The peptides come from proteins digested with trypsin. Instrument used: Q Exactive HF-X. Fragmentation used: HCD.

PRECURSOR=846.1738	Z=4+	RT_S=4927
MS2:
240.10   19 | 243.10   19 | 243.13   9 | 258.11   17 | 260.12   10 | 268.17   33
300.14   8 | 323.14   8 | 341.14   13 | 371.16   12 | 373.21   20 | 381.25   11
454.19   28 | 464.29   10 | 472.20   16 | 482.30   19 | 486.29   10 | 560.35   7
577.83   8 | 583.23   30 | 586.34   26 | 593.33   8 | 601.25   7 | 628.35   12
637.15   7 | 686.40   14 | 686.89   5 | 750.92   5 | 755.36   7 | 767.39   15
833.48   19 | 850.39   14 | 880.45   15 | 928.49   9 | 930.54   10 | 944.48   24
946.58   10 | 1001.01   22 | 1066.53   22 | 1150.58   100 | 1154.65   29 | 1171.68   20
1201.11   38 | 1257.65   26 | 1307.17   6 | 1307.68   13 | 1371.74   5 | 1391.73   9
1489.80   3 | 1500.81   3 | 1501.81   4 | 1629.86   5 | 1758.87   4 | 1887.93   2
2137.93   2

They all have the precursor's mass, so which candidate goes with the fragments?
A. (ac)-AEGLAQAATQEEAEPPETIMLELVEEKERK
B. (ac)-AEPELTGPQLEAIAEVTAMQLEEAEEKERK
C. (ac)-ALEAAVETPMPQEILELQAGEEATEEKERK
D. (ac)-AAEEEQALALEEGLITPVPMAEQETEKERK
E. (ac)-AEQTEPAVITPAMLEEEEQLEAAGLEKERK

It's E: (ac)-AEQTEPAVITPAMLEEEEQLEAAGLEKERK. Series b and y, matched ions: 2 for A, 3 for B, 1 for C, 2 for D and 21 for E.

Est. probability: 99%
Peak annotations:
- 1150.58: y(20)++
- 1201.11: y(21)++
- 268.17: y(6)+++
- 583.23: b(5)-H2O
- 454.19: b(4)-H2O
- 1257.65: y(22)++
- 944.48: y(16)++
- 1001.01: y(17)++
- 1066.53: y(18)++
- 243.10: b(2)
- 482.30: int(PAVIT)
- 240.10: int(EQ-H2O)
- 258.11: int(EQ)
- 472.20: b(4)
- 767.39: y(20)+++
- 850.39: b(8)-H2O
- 1307.68: y(23)++ isotope
- 371.16: b(3)
- 381.25: int(PAVI)
- 930.54: y(8)
- 243.13: int(LE)
- 300.14: int(PAM)
- 601.25: b(5)
- 560.35: y(4)
- 1307.17: y(23)++
- 750.92: y(13)++
- 1371.74: y(12)
- 1629.86: y(14)
- 1758.87: y(15)
- 1501.81: y(13) isotope
- 1500.81: y(13)
- 1887.93: y(16)